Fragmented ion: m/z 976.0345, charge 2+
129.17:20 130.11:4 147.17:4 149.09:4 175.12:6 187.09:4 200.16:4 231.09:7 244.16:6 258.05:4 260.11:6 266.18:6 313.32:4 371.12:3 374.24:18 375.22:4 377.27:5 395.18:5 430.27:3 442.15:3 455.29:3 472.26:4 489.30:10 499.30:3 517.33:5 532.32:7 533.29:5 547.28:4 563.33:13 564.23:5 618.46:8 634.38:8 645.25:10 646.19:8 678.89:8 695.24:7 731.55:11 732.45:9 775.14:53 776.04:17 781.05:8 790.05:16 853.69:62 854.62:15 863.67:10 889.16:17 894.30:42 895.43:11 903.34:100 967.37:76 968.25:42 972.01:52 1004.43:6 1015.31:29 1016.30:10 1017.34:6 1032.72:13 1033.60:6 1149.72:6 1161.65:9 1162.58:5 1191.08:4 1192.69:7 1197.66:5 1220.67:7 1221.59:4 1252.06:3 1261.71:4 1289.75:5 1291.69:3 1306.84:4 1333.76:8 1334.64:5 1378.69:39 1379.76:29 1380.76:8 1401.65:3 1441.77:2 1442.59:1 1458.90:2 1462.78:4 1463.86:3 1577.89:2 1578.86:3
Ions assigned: 147.17 [y1 +K] | 374.24 [y3 +KV] | 489.30 [y4 +D] | 618.46 [y5 +E] | 731.55 [y6 +L] | 266.18 [b2 +KH] | 395.18 [b3 +E] | 1149.72 [b10] | 1220.67 [b11 +A] | 1333.76 [b12 +L] | 1462.78 [b13 +E] | 1577.89 [b14 +D] | 853.69 [b15^2+ +K] | 129.17 [y1-18] | 472.26 [y4-17] | 377.27 [b3-18] | 547.28 [b5-18] | 1192.69 [a11] | 903.34 [b16^2+ or y16-18^2+] | 967.37 [precursor-18^2+] | 375.22 [y3 M+1] | 1221.59 [b11 M+1] | 1334.64 [b12 M+1] | 1463.86 [b13 M+1]
What it could be:
- KHEGLERDLAALEDKVK (99%)
Mods: none | Formula: C84H143N25O28 | Theoretical neutral mass: 1950.0534 Da | Error: +0.5 ppm | Intensity explained: 38% | Bond coverage: 9 of 16 | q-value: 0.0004 | Protein: Spectrin alpha chain, non-erythrocytic 1 (Sptan1, P16546) | Residues: 296-312 | Species: Mus musculus | Neutral mass: 1950.054 Da | Order taken from the database: K1-H2, G4-A10

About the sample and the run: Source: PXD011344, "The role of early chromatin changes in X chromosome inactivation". This sample is of Mus musculus origin. Sample conditions: strain: TX1072 female embryonic stem cell line or derived clone; material: embryonic stem cell nuclear extract; extract: anti-FLAG immunoprecipitation, on-bead digest. Enzymatic digestion was performed using trypsin. Instrument = Orbitrap Fusion; fragmentation = HCD. The fragment scans are low resolution (about ±0.5 m/z).